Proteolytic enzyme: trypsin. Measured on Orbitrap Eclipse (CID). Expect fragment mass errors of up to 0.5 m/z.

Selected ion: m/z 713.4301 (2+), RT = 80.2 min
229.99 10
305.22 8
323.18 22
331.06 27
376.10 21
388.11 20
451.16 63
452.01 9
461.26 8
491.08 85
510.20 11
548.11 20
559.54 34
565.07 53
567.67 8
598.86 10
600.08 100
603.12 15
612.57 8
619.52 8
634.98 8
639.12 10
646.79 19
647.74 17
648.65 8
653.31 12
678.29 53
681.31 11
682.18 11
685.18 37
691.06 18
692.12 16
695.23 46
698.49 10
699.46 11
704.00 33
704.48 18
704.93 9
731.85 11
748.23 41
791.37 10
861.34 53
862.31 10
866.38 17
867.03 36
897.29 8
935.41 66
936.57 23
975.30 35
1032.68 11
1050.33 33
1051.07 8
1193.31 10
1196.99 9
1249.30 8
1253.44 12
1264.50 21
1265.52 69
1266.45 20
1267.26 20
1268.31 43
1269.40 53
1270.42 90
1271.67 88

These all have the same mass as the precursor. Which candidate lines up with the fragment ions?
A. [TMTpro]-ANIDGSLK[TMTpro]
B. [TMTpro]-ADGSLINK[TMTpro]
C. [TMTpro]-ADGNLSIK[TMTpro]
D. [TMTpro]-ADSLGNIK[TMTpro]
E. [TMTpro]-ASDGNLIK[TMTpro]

Candidate B: [TMTpro]-ADGSLINK[TMTpro].

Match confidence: very high
Peak labels: 491.08 b2; 935.41 y6; 451.16 y1; 565.07 y2; 678.29 y3; 861.34 b6; 748.23 b5; 975.30 b7; 1050.33 y7; 704.00 p-H2O 2+; 936.57 y6 isotope; 376.10 b1; 548.11 b3; 791.37 y4; 862.31 b6 isotope; 452.01 y1 isotope